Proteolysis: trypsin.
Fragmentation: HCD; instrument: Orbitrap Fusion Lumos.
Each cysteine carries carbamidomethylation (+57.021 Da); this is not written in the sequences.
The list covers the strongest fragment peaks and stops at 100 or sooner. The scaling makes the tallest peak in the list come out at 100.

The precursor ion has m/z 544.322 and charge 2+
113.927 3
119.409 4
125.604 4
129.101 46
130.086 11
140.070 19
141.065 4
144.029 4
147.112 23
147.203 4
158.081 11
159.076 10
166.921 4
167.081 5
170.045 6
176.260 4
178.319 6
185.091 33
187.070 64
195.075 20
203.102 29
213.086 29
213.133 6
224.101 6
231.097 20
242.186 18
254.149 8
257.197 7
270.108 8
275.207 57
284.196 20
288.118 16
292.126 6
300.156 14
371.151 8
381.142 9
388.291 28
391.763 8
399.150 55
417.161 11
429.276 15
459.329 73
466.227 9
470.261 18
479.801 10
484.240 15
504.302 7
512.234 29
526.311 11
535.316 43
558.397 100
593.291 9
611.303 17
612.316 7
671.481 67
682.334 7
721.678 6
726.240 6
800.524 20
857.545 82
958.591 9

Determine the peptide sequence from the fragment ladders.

With a charge of 2+, the precursor at m/z 544.322 amounts to 1086.629 Da as a neutral molecule.

y series (read from the C-terminus; start 19.018, water plus a proton):
y1 147.112: +128.094 = K
y2 275.207: +128.095 = K
y3 388.291: +113.084 = L/I
y4 459.329: +71.038 = A
y5 558.397: +99.068 = V
y6 671.481: +113.084 = L/I
y7 800.524: +129.043 = E
y8 857.545: +57.021 = G
y9 958.591: +101.046 = T
From the last y ion to the whole peptide (MH+): 129.05 = E

b-ion series, N-terminus onward, starting at 1.007 (a proton):
b2 231.097: +230.090 = maybe E + T, or M + V; order not shown
b3 288.118: +57.021 = G
b4 417.161: +129.043 = E

The matched peptide is ETGEIVAIKK, calculated mass 1086.628 Da. Note that the steps do not separate L from I.

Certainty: firm
Assignments: 129.101 (y1-18); 130.086 (y1-17); 141.065 (internal TG-18); 147.112 (y1); 159.076 (internal TG); 187.070 (internal GE); 203.102 (a2); 213.086 (b2-18); 231.097 (b2); 242.186 (internal IK); 257.197 (y2-18); 270.108 (b3-18); 275.207 (y2); 284.196 (internal IVA); 288.118 (b3); 300.156 (internal GEI); 388.291 (y3); 391.763 (y7-18^2); 399.150 (b4-18); 417.161 (b4); 429.276 (y8^2); 459.329 (y4); 479.801 (y9^2); 512.234 (b5-18); 535.316 (p-18^2); 558.397 (y5); 611.303 (b6-18); 671.481 (y6); 682.334 (b7-18); 800.524 (y7); 857.545 (y8); 958.591 (y9)